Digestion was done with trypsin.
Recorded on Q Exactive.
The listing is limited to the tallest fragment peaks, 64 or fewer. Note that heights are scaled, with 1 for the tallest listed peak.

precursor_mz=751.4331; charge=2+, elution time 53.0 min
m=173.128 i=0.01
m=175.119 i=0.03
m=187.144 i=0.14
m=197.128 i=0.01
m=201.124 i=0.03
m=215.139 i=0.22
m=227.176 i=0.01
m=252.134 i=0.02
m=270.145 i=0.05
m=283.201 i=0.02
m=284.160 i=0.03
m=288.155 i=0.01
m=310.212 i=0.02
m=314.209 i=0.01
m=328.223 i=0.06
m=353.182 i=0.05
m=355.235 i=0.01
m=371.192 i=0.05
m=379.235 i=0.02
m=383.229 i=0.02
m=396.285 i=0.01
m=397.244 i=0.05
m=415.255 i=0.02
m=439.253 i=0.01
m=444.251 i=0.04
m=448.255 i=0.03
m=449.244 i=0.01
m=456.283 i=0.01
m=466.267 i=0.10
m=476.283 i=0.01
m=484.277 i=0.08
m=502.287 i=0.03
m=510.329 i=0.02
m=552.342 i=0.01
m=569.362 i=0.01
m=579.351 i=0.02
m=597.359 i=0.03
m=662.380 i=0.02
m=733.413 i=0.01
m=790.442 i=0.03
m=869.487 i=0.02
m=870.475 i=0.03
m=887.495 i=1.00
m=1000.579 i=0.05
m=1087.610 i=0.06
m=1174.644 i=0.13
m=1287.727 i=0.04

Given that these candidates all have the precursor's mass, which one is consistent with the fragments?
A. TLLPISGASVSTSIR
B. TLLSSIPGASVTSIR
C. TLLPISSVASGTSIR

Candidate B. Matched b and y ions by option: 7 for A, 15 for B and 7 for C.

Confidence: 99%
Peak annotations: 175.119 -> y1; 476.283 -> y4; 662.380 -> y6; 733.413 -> y7; 790.442 -> y8; 887.495 -> y9; 444.251 -> y9 2+; 1000.579 -> y10; 1087.610 -> y11; 1174.644 -> y12; 1287.727 -> y13; 215.139 -> b2; 328.223 -> b3; 415.255 -> b4; 502.287 -> b5; 869.487 -> y9-H2O; 870.475 -> y9-NH3; 197.128 -> b2-H2O; 310.212 -> b3-H2O; 397.244 -> b4-H2O; 484.277 -> b5-H2O; 597.359 -> b6-H2O; 187.144 -> a2; 173.128 -> int LS-CO; 201.124 -> int LS; 227.176 -> int LL; 270.145 -> int LSS-H2O; 288.155 -> int LSS; 314.209 -> int LLS